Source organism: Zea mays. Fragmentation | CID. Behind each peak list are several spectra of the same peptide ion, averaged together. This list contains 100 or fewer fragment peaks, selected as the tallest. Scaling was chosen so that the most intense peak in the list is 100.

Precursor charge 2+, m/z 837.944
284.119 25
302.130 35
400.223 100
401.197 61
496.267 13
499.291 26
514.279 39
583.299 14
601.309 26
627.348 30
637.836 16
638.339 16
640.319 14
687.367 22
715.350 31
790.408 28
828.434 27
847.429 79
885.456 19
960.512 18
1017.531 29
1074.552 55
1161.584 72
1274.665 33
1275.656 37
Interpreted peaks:
y4: 400.223
y5: 499.291
y6: 627.348
y7: 790.408
y8: 847.429
y9: 960.512
y10: 1017.531
y11: 1074.552
y12: 1161.584
y13: 1274.665
y13^2: 637.836
y14^2: 687.367
b3: 302.130
b4: 401.197
b5: 514.279
b6: 601.309
b8: 715.350
b9: 828.434
b10: 885.456
b3-18: 284.119
b5-18: 496.267
b6-18: 583.299
b7-18: 640.319
y13^2 M+1: 638.339
y13 M+1: 1275.656
ID: DSVVLSGGLGYQVPAGR (very strong, 99%)
Modifications: none | Formula: C73H119N21O24 | Theoretical neutral mass: 1673.8737 Da | Intensity explained: 100% | Backbone bonds with an ion: 11 of 16 | Order not fixed by the main ion series: D1-V3, P14-R17